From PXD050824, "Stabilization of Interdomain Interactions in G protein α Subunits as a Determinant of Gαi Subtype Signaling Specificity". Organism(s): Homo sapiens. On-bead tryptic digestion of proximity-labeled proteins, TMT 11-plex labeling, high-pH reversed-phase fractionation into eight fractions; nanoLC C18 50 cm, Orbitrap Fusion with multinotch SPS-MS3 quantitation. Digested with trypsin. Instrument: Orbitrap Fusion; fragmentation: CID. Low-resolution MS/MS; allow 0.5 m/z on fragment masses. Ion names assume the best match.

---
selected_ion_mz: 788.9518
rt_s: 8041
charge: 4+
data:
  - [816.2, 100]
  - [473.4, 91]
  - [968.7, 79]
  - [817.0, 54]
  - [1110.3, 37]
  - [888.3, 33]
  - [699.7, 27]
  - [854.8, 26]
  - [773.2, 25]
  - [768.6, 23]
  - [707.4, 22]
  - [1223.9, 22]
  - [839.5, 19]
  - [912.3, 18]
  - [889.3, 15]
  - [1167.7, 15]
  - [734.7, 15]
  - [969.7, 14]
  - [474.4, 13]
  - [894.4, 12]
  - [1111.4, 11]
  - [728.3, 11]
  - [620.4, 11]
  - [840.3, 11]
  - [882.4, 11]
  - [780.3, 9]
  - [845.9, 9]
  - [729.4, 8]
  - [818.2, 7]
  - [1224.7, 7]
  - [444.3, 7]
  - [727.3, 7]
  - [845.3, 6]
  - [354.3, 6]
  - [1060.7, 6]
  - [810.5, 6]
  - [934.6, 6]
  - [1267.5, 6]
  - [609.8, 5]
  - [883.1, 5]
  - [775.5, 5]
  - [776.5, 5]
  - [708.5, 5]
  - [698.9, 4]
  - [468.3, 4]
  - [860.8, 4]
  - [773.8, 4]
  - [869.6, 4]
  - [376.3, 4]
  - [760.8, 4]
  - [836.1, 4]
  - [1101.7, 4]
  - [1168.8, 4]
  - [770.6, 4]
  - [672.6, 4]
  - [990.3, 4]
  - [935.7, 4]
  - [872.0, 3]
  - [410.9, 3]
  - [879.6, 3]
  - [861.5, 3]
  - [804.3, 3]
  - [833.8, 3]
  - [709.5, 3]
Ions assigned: {"y1 +K[TMT6plex]": 376.3, "y2 +P": 473.4, "y3 +M[Oxidation]": 620.4, "y4 +S": 707.4, "y4++": 354.3, "y5++ +L": 410.9, "y6 +N": 934.6, "y12++": 773.2, "b9++": 699.7, "b10++ +G": 728.3, "b13++ +PGV": 854.8, "b14++ +D": 912.3, "b15++ +L": 968.7, "b17++ +PS": 1060.7, "b18++ +V": 1110.3, "b20++ +NL": 1223.9, "b21++ +S": 1267.5, "a2": 444.3, "b13-H2O++ or b13-NH3++": 845.9, "y2 isotope": 474.4, "y4 isotope": 708.5, "y6 isotope": 935.7}
Proposed peptides:
  [TMT6plex]-LEGPDVSLK[TMT6plex]GPGVDLPSVNLSM[Oxidation]PK[TMT6plex] (confidence 0.99)
Formula: C132[13C]12H241N30[15N]3O42S
Matched intensity: 48%
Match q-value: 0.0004
Source protein: Neuroblast differentiation-associated protein AHNAK (AHNAK, Q09666)
Taxon: Homo sapiens
Measured neutral mass: 3151.778 Da
Stretches of unproven order: L1-K9, P11-G12, P16-S17